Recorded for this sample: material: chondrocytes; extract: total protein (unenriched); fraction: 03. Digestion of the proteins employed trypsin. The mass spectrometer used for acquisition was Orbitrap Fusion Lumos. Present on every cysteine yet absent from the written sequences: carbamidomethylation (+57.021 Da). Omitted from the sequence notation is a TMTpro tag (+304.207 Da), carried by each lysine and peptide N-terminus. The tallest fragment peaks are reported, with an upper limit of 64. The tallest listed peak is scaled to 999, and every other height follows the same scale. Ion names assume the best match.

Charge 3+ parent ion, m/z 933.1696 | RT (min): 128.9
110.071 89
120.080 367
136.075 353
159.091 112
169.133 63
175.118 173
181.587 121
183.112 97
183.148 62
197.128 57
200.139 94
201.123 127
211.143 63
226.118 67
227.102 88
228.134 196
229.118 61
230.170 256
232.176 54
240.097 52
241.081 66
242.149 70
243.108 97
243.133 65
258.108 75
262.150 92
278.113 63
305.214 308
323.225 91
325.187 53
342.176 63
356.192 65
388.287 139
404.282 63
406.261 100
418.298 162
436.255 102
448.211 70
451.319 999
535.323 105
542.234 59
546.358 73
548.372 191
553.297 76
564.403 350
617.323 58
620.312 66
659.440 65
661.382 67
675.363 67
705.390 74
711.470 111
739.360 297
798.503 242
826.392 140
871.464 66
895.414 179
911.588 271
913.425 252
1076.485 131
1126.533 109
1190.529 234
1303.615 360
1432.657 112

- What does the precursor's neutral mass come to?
  2796.487 Da = 3 × (m/z − 1.00728).

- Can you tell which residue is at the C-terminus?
  Lysine, symbol K.

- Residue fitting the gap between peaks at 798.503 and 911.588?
  Taking the difference yields 113.085, in agreement with leucine or isoleucine (L/I), residue mass 113.084.

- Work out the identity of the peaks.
  120.080 → imm. F
136.075 → imm. Y
183.112 → internal LS-H2O
200.139 → internal NL-CO
201.123 → internal LS
228.134 → internal NL
229.118 → internal EV
243.108 → internal QN
243.133 → internal LE
278.113 → internal YN
305.214 → intact tag
342.176 → internal VQN
356.192 → internal QNI
406.261 → b1
451.319 → y1
553.297 → b2
564.403 → y2
675.363 → b4-CH4SO
711.470 → y3
739.360 → b4
798.503 → y4
826.392 → b5
895.414 → b6-H2O
911.588 → y5
913.425 → b6
1076.485 → b7
1126.533 → b8-CH4SO
1190.529 → b8
1303.615 → b9
1432.657 → b10

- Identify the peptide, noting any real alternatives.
  TM(ox)ADSSYNLEVQNILSFLK
Probability correct: 99%

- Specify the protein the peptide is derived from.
  Fermitin family homolog 2 (Fermt2, Q8CIB5), residues 479 to 497.

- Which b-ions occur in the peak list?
  b1, b2, b4, b5, b6, b7, b8, b9 and b10.

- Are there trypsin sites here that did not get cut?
  None were missed.